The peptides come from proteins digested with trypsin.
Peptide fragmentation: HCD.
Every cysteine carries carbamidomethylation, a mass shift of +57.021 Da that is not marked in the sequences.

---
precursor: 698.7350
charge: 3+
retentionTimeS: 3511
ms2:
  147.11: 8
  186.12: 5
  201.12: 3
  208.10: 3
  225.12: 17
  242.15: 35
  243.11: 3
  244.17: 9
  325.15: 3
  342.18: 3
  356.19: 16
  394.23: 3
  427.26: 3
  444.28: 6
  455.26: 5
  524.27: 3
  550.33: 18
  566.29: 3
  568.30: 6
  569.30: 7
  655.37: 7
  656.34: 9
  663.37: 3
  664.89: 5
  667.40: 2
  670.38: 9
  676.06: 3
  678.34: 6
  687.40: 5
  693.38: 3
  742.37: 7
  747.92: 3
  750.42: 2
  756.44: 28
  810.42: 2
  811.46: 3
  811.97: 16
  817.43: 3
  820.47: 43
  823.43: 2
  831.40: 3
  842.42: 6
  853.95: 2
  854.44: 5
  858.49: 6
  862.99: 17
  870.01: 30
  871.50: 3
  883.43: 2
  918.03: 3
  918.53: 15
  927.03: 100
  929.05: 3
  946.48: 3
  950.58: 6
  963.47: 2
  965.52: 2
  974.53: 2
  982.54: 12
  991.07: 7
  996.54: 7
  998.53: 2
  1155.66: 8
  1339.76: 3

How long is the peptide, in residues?
17 residues long.

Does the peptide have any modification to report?
None.

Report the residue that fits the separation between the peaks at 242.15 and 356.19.
The peaks are 114.04 apart, matching asparagine (N) with residue mass 114.04.

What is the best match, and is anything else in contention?
LQNVQIALDYLRHRQVK [0.99]

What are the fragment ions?
y1+ at 147.11; y5+ at 667.40; y8++ at 550.33; y12++ at 756.44; y13++ at 820.47; y14++ at 870.01; y15++ at 927.03; y16++ at 991.07; b2+ at 242.15; b3+ at 356.19; b4+ at 455.26; y13-H2O++ at 811.46; y13-NH3++ at 811.97; y15-H2O++ at 918.03; y15-NH3++ at 918.53; y16-NH3++ at 982.54; b2-NH3+ at 225.12; b5-NH3+ at 566.29; b7-NH3+ at 750.42; a4+ at 427.26; internal-QNV at 342.18